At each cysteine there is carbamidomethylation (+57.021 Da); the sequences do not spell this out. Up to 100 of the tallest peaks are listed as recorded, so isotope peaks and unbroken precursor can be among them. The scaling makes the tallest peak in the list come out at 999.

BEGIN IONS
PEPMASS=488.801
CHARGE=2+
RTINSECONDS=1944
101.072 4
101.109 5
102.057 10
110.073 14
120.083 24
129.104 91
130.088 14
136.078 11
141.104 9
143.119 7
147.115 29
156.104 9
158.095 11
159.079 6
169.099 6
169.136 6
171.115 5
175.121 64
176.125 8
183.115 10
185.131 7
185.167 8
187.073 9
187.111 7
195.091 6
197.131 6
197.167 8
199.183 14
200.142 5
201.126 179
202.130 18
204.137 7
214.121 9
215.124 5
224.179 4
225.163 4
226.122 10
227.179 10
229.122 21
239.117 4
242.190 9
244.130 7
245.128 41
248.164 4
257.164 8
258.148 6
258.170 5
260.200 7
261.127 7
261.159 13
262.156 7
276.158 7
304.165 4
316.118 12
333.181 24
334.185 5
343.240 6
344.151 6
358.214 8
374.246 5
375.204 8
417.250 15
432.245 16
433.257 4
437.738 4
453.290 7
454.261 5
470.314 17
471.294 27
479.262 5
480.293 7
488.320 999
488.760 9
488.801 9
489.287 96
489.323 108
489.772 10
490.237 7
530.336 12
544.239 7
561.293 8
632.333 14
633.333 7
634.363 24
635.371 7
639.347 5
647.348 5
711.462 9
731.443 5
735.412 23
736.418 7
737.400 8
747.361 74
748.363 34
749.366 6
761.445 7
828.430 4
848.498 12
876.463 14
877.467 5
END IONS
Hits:
1) KLTPYLNK: probable
PTMs: none | Formula: C46H77N11O12 | Theoretical neutral mass: 975.5753 Da | Explained intensity: 11% | Protein: DUF1697 domain-containing protein (CKN69_09855, A0A2R8A0S4) | Protein's organism: Carnobacterium divergens | Observed mass: 975.587 Da
Peak assignments:
147.115	y1 +K
261.159	y2 +N
374.246	y3 +L
634.363	y5 +PY
735.412	y6 +T
848.498	y7 +L
242.190	b2 +KL
343.240	b3 +T
129.104	y1-H2O
130.088	y1-NH3
244.130	y2-NH3
224.179	b2-H2O
225.163	b2-NH3
101.109	a1
480.293	parent-NH3^2
488.801	parent^2
136.078	imm Y
635.371	y5 iso1
736.418	y6 iso1

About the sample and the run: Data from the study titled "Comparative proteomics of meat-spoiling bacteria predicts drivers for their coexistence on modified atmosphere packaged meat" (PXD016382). Sample details: material: bacterial cells; medium: meat simulation medium; time: exponential growth phase. For digestion, trypsin was used. Spectra were recorded on Q Exactive HF-X using HCD fragmentation.